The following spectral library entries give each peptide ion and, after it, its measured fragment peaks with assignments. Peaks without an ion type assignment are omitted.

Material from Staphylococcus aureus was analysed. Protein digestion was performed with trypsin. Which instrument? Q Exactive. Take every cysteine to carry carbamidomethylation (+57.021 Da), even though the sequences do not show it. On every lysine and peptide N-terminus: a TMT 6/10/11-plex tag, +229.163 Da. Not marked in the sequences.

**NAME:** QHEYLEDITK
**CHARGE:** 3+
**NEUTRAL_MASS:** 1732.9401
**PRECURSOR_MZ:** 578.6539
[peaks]
102.055 | 128 (imm. E) / 110.072 | 55 (imm. H) / 136.076 | 268 (imm. Y) / 215.139 | 20 (int. IT) / 227.066 | 12 (int. ED-18) / 230.170 | 133 (intact tag) /
243.134 | 25 (int. LE) / 245.077 | 19 (int. ED) / 265.118 | 19 (int. EY-28) / 267.108 | 11 (int. HE) / 277.155 | 25 (int. YL) / 293.113 | 17 (int. EY) /
330.234 | 26 (a1) / 358.161 | 36 (int. LED) / 358.229 | 137 (b1) / 376.276 | 229 (y1) / 459.312 | 14 (y2-18) / 467.293 | 171 (a2) /
477.323 | 535 (y2) / 495.287 | 414 (b2) / 590.407 | 189 (y3) / 596.335 | 172 (a3) / 624.330 | 999 (b3) / 687.424 | 10 (y4-18) /
705.434 | 205 (y4) / 759.398 | 206 (a4) / 769.383 | 18 (b4-18) / 787.393 | 536 (b4) / 816.466 | 51 (y5-18) / 834.476 | 151 (y5) /
872.483 | 45 (a5) / 900.478 | 91 (b5) / 947.561 | 47 (y6) / 1029.520 | 51 (b6) / 1110.626 | 10 (y7) / 1126.536 | 20 (b7-18) /
1144.547 | 135 (b7)
Confidence in the match: 99%

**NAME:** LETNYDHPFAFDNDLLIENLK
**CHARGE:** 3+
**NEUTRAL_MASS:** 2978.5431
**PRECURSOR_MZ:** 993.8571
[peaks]
110.071 | 488 (imm. H) / 120.081 | 33 (imm. F) / 136.076 | 50 (imm. Y) / 217.133 | 139 (int. PF-28) / 230.170 | 238 (intact tag) / 235.119 | 51 (int. HP) /
245.128 | 148 (int. PF) / 315.259 | 35 (a1) / 316.165 | 156 (int. PFA) / 343.254 | 76 (b1) / 345.104 | 26 (int. DND) / 376.275 | 301 (y1) /
463.233 | 25 (int. PFAF) / 472.296 | 118 (b2) / 489.359 | 158 (y2) / 492.172 | 27 (int. FDND) / 573.344 | 56 (b3) / 578.260 | 72 (int. PFAFD) /
603.402 | 276 (y3) / 687.386 | 146 (b4) / 714.434 | 58 (y4-18) / 732.444 | 428 (y4) / 822.454 | 47 (a5) / 845.528 | 371 (y5) /
850.449 | 102 (b5) / 948.453 | 28 (b6-17) / 958.612 | 228 (y6) / 965.476 | 999 (b6) / 1071.697 | 119 (y7) / 1074.541 | 266 (a7) /
1084.524 | 75 (b7-18) / 1102.535 | 803 (b7) / 1186.725 | 48 (y8) / 1199.588 | 91 (b8) / 1300.766 | 66 (y9) / 1318.661 | 201 (a9) /
1328.646 | 31 (b9-18) / 1346.656 | 236 (b9) / 1389.698 | 39 (a10) / 1415.793 | 57 (y10) / 1417.692 | 196 (b10) / 1536.767 | 39 (a11) /
1562.862 | 44 (y11) / 1564.761 | 52 (b11) / 1633.899 | 36 (y12) / 1679.788 | 105 (b12) / 1793.831 | 37 (b13) / 1878.020 | 30 (y14) /
1890.847 | 38 (b14-18) / 1908.858 | 348 (b14) / 1993.947 | 33 (a15) / 2004.923 | 25 (b15-17) / 2021.941 | 102 (b15) / 2135.026 | 38 (b16)
Confidence in the match: 99%

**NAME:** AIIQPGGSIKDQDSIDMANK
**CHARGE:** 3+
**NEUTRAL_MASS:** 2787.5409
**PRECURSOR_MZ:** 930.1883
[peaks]
230.170 | 999 (intact tag) / 273.213 | 162 (a1) / 301.207 | 610 (b1) / 339.203 | 65 (int. IQP) / 376.276 | 445 (y1) / 386.296 | 200 (a2) /
414.292 | 783 (b2) / 490.319 | 174 (y2) / 499.381 | 86 (a3) / 527.376 | 654 (b3) / 561.356 | 165 (y3) / 627.439 | 139 (a4) /
655.434 | 890 (b4) / 692.396 | 495 (y4) / 807.424 | 185 (y5) / 920.509 | 61 (y6) / 1007.541 | 369 (y7) / 1233.600 | 76 (y9-17) /
1250.626 | 150 (y9) / 1365.651 | 94 (y10) / 1423.907 | 76 (b10) / 1538.932 | 259 (b11) / 1722.911 | 98 (y11) / 1782.018 | 279 (b13) /
1980.036 | 86 (y14) / 2037.065 | 64 (y15) / 2097.162 | 218 (b16) / 2134.123 | 661 (y16) / 2375.263 | 99 (y18)
Confidence in the match: 99%

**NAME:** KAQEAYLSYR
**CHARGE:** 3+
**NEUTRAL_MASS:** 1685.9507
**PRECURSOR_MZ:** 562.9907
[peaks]
112.087 | 148 (imm. R-17) / 136.076 | 999 (imm. Y) / 157.108 | 46 (y1-18) / 158.092 | 281 (y1-17) / 175.119 | 942 (y1) / 200.103 | 45 (int. AQ) /
223.107 | 205 (int. SY-28) / 230.170 | 623 (intact tag) / 251.102 | 92 (int. SY) / 321.155 | 202 (y2-17) / 329.145 | 42 (int. AQE) / 338.182 | 90 (y2) /
408.187 | 125 (y3-17) / 425.214 | 148 (y3) / 521.271 | 50 (y4-17) / 538.298 | 157 (y4) / 556.987 | 62 (precursor-18^3+) / 559.432 | 277 (a1) /
587.427 | 238 (b1) / 630.469 | 194 (a2) / 658.464 | 144 (b2) / 701.360 | 187 (y5) / 758.528 | 218 (a3) / 772.398 | 356 (y6) /
786.522 | 308 (b3) / 887.570 | 309 (a4) / 901.440 | 183 (y7) / 915.565 | 649 (b4) / 958.608 | 203 (a5) / 986.602 | 995 (b5) /
1012.474 | 40 (y8-17) / 1029.499 | 109 (y8) / 1100.535 | 239 (y9) / 1121.672 | 318 (a6) / 1149.665 | 926 (b6) / 1234.755 | 61 (a7) /
1262.749 | 345 (b7) / 1321.784 | 42 (a8) / 1331.770 | 253 (b8-18) / 1349.781 | 191 (b8)
Confidence in the match: 99%

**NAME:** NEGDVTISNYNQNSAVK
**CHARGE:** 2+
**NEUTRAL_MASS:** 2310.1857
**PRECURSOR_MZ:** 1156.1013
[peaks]
136.076 | 24 (imm. Y) / 230.170 | 596 (intact tag) / 243.109 | 22 (int. NQ) / 316.218 | 58 (a1) / 344.213 | 208 (b1) / 376.276 | 699 (y1) /
445.261 | 116 (a2) / 473.256 | 252 (b2) / 475.344 | 276 (y2) / 530.277 | 80 (b3) / 546.381 | 187 (y3) / 628.277 | 33 (b4-17) /
633.413 | 229 (y4) / 645.304 | 999 (b4) / 716.377 | 44 (a5) / 730.429 | 32 (y5-17) / 744.372 | 276 (b5) / 747.456 | 178 (y5) /
817.424 | 40 (a6) / 827.409 | 120 (b6-18) / 845.419 | 365 (b6) / 858.490 | 42 (y6-17) / 875.515 | 87 (y6) / 930.509 | 52 (a7) /
940.494 | 110 (b7-18) / 958.504 | 214 (b7) / 972.532 | 24 (y7-17) / 989.558 | 127 (y7) / 1027.527 | 37 (b8-18) / 1045.536 | 101 (b8) /
1141.577 | 31 (b9-18) / 1147.596 | 177 (precursor-17^2+) / 1152.621 | 73 (y8) / 1159.580 | 108 (b9) / 1266.665 | 61 (y9) / 1322.643 | 76 (b10) /
1336.675 | 52 (y10-17) / 1353.695 | 189 (y10) / 1436.682 | 44 (b11) / 1466.781 | 49 (y11) / 1564.746 | 37 (b12) / 1567.827 | 50 (y12) /
1666.894 | 40 (y13)
Confidence in the match: 99%

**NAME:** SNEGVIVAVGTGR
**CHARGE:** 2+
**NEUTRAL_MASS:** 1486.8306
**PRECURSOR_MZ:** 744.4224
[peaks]
112.087 | 109 (imm. R-17) / 157.108 | 31 (y1-18) / 158.092 | 146 (y1-17) / 171.113 | 36 (int. VA) / 175.119 | 298 (y1) / 215.114 | 127 (y2-17) /
230.170 | 552 (intact tag) / 232.140 | 69 (y2) / 284.197 | 34 (int. IVA) / 289.207 | 127 (a1) / 316.162 | 78 (y3-17) / 317.202 | 264 (b1) /
333.188 | 43 (y3) / 373.183 | 158 (y4-17) / 390.209 | 211 (y4) / 403.250 | 62 (a2) / 431.245 | 180 (b2) / 472.251 | 71 (y5-17) /
489.278 | 122 (y5) / 532.293 | 213 (a3) / 543.289 | 61 (y6-17) / 560.288 | 239 (b3) / 560.320 | 118 (y6) / 617.309 | 320 (b4) /
659.383 | 213 (y7) / 688.383 | 260 (a5) / 716.377 | 952 (b5) / 772.467 | 265 (y8) / 801.466 | 53 (a6) / 829.461 | 999 (b6) /
871.536 | 88 (y9) / 900.535 | 34 (a7) / 928.530 | 175 (b7) / 999.567 | 561 (b8) / 1039.591 | 49 (y11-18) / 1057.599 | 184 (y11) /
1098.635 | 172 (b9) / 1154.615 | 62 (y12-17) / 1155.656 | 67 (b10) / 1171.642 | 298 (y12)
Confidence in the match: 99%